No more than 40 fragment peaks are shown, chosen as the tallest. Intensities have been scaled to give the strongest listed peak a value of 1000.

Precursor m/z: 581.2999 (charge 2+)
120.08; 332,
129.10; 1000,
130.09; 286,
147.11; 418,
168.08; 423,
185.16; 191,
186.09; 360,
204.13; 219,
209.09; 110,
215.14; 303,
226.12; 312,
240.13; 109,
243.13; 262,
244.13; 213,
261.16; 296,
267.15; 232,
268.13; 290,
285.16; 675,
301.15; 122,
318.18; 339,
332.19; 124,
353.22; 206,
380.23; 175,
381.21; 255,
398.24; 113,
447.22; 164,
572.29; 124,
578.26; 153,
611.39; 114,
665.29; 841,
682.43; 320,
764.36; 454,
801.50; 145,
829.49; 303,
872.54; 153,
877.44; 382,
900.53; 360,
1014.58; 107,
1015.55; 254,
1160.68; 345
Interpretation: QGVLVSMENGK - 0.99
Molecular formula: C48H84N14O17S
Monoisotopic mass: 1160.5860 Da
Precursor error: -0.6 ppm
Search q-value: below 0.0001
Protein match: Large ribosomal subunit assembly factor BipA (bipA, O07631)
Taxon: Bacillus subtilis
Fragment ions:
* 129.10 = y1-H2O
* 130.09 = y1-NH3
* 147.11 = y1
* 168.08 = b2-H2O
* 186.09 = b2
* 204.13 = y2
* 267.15 = b3-H2O
* 268.13 = b3-NH3
* 285.16 = b3
* 301.15 = y3-NH3
* 318.18 = y3
* 380.23 = b4-H2O
* 381.21 = b4-NH3
* 398.24 = b4
* 447.22 = y4
* 572.29 = parent-H2O^2+
* 578.26 = y5
* 665.29 = y6
* 764.36 = y7
* 877.44 = y8

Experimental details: Sample species: Bacillus subtilis subsp. subtilis str. 168. Sample conditions: strain: 168. enzyme=trypsin. Measured on Q Exactive.